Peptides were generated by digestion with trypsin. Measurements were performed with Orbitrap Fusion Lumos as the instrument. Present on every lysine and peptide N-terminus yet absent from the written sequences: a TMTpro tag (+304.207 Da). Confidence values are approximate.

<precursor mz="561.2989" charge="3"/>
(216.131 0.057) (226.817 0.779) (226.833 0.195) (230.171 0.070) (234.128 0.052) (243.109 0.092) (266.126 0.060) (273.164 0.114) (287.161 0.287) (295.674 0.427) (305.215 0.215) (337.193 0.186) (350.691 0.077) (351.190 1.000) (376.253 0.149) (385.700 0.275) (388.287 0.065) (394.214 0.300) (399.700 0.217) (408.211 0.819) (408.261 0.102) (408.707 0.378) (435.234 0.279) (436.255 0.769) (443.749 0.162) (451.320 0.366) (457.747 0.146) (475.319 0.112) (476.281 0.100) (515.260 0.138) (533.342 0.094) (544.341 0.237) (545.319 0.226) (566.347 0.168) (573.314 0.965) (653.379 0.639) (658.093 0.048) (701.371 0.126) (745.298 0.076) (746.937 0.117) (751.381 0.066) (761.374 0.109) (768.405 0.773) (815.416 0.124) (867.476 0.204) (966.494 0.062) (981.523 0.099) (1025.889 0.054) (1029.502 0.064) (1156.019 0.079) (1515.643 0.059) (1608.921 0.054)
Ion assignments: y1 (451.32) | y2 (566.35) | y3 (653.38) | y4 (768.41) | y5 (867.48) | y6 (981.52) | b1 (436.26) | b2 (573.31) | b2++ (287.16) | b3 (701.37) | b3++ (351.19) | b4 (815.42) | b4++ (408.21) | b5++ (457.75) | b6 (1029.50) | b6++ (515.26) | y4-NH3 (751.38) | b4-NH3++ (399.70) | a1 (408.26) | a2 (545.32) | int(QN) (243.11) | int(HQ) (266.13) | whole tag (305.22)
Proposed peptides:
1. MHQNVN[Deamidated]SDK (99%)
Modified residues: deamidation on N6
Chemical formula: C58[13C]14H118N16[15N]4O23S
Precursor error: -0.1 ppm
Intensity explained: 62%
From protein: Pyruvate, phosphate dikinase (ppdK, Q6MNT6)
Position in protein: 1-9
Taxon: Bdellovibrio bacteriovorus